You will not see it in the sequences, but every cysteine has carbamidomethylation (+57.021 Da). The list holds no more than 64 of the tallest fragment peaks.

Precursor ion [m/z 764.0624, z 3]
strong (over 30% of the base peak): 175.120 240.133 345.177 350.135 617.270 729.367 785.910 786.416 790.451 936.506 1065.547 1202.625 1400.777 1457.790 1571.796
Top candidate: EKSDFILGPTHEETFTAIVR
Confidence: fairly high
Alternatives: none found
Modified residues: none
Mass error: +0.5 ppm
Backbone bonds with an ion: 7 of 19
Peaks accounted for: {"1065.547": "y9+", "240.133": "b2-H2O+", "936.506": "y8+", "729.367": "y13++", "350.135": "int SDF", "790.451": "y7-NH3+", "1202.625": "y10+", "786.416": "y14++ M+1", "175.120": "y1+", "785.910": "y14++", "345.177": "b3+"}

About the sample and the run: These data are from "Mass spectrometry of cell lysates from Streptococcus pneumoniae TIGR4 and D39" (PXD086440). Species listed for the study: Streptococcus pneumoniae TIGR4 and Streptococcus pneumoniae D39. Filtered lysates separated on Superdex 75 SEC; fractions 4-5 concentrated (10 kDa cutoff), run on 12% SDS-PAGE, Coomassie-stained bands excised and trypsin-digested; LC-MS/MS on Q Exactive HF. Recorded for this sample: strain: TIGR4; genotype: wild type; material: cell lysate; extract: size-exclusion fractions 4-5, >10 kDa, SDS-PAGE band. Proteins were cut into peptides with trypsin. Acquisition instrument: Q Exactive HF.